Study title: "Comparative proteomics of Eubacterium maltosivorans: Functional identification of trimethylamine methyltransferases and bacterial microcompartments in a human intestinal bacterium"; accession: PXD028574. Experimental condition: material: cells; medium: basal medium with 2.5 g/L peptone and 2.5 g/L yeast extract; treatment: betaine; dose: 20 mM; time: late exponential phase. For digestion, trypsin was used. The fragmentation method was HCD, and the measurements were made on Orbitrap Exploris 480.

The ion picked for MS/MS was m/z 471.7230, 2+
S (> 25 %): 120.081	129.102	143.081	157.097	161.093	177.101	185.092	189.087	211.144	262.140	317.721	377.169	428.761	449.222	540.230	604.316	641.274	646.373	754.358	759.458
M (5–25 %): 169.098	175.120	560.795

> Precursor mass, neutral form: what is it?
Computed: 941.431 Da. Method: (m/z − 1.00728) × 2.

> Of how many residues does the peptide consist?
Length: 8 residues.

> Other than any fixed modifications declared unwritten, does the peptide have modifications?
Nope.

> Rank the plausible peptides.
{"TSLTYDDK": "99%"}

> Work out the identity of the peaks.
y1-H2O = 129.102, a2 = 161.093, b2 = 189.087, y2 = 262.140, y3 = 377.169, y4 = 540.230, y5 = 641.274, y6 = 754.358

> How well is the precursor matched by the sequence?
m/z (calc) = 471.7244; error = -2.9 ppm.

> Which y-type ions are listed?
y2, y3, y4, y5 and y6.

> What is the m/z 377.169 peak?
m/z 377.169 is labelled y3, which refers to the last 3 residues (DDK), charge 1+.

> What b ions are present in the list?
b2.